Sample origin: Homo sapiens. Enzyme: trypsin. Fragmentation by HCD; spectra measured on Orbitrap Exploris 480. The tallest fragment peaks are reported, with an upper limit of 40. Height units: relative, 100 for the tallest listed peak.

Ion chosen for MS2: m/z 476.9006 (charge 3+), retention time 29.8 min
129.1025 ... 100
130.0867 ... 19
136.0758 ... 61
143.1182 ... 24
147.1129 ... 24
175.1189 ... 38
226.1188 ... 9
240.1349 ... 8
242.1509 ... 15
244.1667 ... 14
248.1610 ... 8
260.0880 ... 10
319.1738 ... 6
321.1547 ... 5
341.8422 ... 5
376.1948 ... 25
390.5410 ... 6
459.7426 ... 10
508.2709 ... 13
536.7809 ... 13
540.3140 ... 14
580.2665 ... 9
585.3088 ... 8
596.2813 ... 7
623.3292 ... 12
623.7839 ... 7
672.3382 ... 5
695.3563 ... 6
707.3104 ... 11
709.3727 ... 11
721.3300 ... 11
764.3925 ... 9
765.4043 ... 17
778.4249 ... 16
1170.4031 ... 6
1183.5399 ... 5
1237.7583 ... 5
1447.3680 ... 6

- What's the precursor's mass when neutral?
  It comes to 1427.680 Da, via (m/z − 1.00728) × 3.

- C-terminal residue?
  The residue is lysine (K).

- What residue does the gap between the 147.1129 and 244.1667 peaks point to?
  It works out to 97.0538, which fits proline (P) (residue mass 97.0528).

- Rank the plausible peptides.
  SGDPGPGPSHPAQPK
Probability correct: 99%
Other contenders: none found

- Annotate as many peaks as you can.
  y1 = 147.11, y2 = 244.17, y5 = 540.31, y9++ = 459.74, y10++ = 508.27, y11++ = 536.78, y12++ = 585.31, y12+++ = 390.54, b3 = 260.09, y1-H2O = 129.10, y1-NH3 = 130.09